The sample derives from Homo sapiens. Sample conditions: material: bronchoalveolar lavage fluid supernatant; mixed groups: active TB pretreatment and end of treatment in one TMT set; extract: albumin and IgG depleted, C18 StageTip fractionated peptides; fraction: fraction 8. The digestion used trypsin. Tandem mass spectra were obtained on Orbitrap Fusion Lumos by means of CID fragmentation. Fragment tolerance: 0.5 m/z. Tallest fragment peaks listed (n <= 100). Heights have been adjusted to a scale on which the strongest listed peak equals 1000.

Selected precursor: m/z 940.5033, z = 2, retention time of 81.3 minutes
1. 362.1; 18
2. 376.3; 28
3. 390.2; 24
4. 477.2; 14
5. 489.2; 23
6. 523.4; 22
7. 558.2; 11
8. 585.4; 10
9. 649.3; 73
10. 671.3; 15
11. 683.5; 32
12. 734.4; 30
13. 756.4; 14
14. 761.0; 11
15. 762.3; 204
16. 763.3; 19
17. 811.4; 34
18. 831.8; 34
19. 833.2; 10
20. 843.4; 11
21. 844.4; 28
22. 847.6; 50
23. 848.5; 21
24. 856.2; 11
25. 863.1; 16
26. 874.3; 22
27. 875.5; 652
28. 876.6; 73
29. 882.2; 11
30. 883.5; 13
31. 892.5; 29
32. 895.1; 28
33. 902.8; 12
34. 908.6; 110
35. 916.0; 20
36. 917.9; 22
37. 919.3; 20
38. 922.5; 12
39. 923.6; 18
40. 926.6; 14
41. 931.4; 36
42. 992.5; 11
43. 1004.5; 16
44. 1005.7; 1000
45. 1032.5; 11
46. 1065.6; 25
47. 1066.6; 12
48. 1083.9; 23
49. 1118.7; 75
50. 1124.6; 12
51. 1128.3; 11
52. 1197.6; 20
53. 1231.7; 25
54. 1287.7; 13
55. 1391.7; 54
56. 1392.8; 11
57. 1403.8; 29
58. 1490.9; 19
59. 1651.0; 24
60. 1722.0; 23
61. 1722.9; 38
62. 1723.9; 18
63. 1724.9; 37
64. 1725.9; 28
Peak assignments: 376.3 [y1], 390.2 [b1], 489.2 [b2], 523.4 [y2], 649.3 [b3], 683.5 [y3], 734.4 [a4], 762.3 [b4], 763.3 [b4 iso1], 811.4 [y4], 847.6 [a5], 875.5 [b5], 876.6 [b5 iso1], 908.6 [y5], 1005.7 [y6], 1118.7 [y7], 1197.6 [b8], 1231.7 [y8], 1391.7 [y9], 1392.8 [y9 iso1]
Candidate peptides:
1. [TMT6plex]-C[Carbamidomethyl]VC[Carbamidomethyl]LLPPQC[Carbamidomethyl]FK[TMT6plex] - 99%
Formula: C78[13C]8H140N18[15N]2O20S3 | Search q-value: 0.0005 | Protein match: Complement component C6 (C6, P13671) | Position in protein: 880-890 | Organism: Homo sapiens | Neutral mass: 1878.992 Da